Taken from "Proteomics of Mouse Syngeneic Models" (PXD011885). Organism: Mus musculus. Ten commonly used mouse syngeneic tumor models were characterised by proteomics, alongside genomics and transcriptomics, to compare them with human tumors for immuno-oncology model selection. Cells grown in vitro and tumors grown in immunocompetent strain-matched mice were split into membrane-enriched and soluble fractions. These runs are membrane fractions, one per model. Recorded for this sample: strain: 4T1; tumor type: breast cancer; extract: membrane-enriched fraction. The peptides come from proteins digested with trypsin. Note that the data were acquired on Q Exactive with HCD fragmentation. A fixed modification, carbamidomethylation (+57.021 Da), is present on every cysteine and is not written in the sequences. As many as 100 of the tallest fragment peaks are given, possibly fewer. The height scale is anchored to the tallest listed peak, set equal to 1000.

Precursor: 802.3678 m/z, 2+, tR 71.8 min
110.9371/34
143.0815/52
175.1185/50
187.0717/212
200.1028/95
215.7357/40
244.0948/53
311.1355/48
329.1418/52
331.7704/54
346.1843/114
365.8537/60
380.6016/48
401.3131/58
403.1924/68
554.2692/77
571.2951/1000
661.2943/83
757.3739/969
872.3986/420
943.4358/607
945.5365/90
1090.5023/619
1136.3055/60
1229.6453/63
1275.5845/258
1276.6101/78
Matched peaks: y1 +R 175.1185, y3 +GN 346.1843, y5 +PQ 571.2951, y6 +W 757.3739, y7 +N(deam) 872.3986, y8 +A 943.4358, y9 +F 1090.5023, y11 +GQ 1275.5845, b2 +AA 143.0815, b3 +G 200.1028, b4 +E 329.1418, b7 +GQF 661.2943, y5-NH3 554.2692, b4-H2O 311.1355, GE internal 187.0717, GEG internal 244.0948
Top candidate: AAGEGQFAN(deam)WPQGNR (prob. 99%)
Modified residues: deamidation on N9; Theoretical neutral mass: 1602.7175 Da; Explained intensity: 88%; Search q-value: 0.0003; Source protein: Putative gag-pol protein (gag-pol, A0A346I7J8); Species: Mus musculus; Neutral mass: 1602.721 Da; Order not fixed by the main ion series: G5-Q6, P11-Q12, G13-N14